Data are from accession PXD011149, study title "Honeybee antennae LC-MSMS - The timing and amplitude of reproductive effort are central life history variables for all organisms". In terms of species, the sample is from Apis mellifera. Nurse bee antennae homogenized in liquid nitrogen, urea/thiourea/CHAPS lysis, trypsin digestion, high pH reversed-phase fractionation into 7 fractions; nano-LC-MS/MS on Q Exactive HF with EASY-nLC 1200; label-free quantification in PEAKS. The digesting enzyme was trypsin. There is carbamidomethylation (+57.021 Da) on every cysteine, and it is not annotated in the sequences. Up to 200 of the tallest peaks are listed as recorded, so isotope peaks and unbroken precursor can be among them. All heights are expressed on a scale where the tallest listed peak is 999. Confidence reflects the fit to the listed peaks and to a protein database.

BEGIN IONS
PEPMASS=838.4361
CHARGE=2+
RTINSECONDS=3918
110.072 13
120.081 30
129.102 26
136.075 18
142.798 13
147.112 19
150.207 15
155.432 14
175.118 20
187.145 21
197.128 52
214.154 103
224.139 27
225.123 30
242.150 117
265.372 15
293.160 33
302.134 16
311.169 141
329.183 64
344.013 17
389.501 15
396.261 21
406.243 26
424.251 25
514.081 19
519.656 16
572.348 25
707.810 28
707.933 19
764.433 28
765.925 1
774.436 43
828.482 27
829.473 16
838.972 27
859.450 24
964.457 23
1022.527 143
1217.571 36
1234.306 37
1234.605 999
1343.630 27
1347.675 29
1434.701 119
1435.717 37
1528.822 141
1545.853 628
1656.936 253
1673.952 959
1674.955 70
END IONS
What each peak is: [(175.118, "y1 +R"), (572.348, "y5"), (859.450, "y8 +ASE"), (1022.527, "y9 +Y"), (1234.605, "y11 +PD"), (1347.675, "y12 +I"), (1434.701, "y13 +S"), (242.150, "b2 +QL"), (329.183, "b3 +S"), (1217.571, "y11-NH3"), (224.139, "b2-H2O"), (225.123, "b2-NH3"), (311.169, "b3-H2O"), (424.251, "b4-H2O"), (214.154, "a2"), (136.075, "imm(Y)")]
Possible identities:
- QLSIPDYASEAVLNR (very strong)
Mods: none
Chemical formula: C73H118N20O25
Precursor mass error: -0.0 ppm
Share of listed intensity explained: 41%
Measured neutral mass: 1674.858 Da